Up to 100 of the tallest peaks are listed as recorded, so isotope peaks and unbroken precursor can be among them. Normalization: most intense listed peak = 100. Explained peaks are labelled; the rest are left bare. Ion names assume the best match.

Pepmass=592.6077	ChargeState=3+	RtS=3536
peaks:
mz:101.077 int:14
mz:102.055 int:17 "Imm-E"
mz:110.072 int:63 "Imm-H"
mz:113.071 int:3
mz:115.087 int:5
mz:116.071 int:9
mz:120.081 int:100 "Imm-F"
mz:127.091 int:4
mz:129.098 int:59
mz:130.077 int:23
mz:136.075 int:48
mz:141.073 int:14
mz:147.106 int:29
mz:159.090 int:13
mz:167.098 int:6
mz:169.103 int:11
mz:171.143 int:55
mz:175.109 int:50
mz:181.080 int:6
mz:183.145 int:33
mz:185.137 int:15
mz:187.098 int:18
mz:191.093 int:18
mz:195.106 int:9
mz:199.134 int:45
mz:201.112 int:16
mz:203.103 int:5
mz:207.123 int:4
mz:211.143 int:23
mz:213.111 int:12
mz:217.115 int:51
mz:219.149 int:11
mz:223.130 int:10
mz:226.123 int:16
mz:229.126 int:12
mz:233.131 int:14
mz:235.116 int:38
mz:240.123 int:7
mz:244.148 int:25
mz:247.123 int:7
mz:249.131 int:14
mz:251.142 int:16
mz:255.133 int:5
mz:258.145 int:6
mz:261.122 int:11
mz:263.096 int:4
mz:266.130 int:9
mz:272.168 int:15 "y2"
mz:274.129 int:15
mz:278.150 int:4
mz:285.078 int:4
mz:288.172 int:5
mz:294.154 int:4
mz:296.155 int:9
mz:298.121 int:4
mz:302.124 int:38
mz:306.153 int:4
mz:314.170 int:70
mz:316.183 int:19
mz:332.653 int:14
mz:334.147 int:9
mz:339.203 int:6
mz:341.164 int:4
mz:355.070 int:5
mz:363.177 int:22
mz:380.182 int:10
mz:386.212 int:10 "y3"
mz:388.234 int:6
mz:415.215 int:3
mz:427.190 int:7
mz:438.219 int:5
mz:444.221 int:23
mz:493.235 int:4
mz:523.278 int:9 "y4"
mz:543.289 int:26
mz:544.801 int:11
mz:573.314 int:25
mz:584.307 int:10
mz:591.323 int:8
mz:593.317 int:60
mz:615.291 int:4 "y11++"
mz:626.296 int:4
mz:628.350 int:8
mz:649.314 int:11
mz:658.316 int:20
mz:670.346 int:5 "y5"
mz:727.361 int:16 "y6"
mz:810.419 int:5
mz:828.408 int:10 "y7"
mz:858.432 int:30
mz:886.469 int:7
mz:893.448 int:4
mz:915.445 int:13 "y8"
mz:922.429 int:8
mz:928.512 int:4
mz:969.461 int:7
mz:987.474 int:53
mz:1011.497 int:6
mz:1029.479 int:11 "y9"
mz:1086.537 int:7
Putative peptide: ADFVNAENSTGFHNPR, 0.99
PTMs: none | Elemental formula: C76H110N24O26 | Explained intensity: 16% | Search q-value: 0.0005 | Neutral mass: 1774.801 Da | Residues the ladder does not order: A1-N5, A6-E7, P15-R16

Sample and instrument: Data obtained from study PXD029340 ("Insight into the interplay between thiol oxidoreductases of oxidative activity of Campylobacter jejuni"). Sample species: Campylobacter jejuni subsp. jejuni 81116. Conditions of this sample: strain: 81116; genome: CP000814; material: cells; extract: periplasmic proteins (osmotic shock, TCA precipitation); medium: BHI with 5% fetal bovine serum; time: 16-18 h; setting: microaerobic, 37 °C. Peptides were generated by digestion with trypsin. The measurements were made on Q Exactive.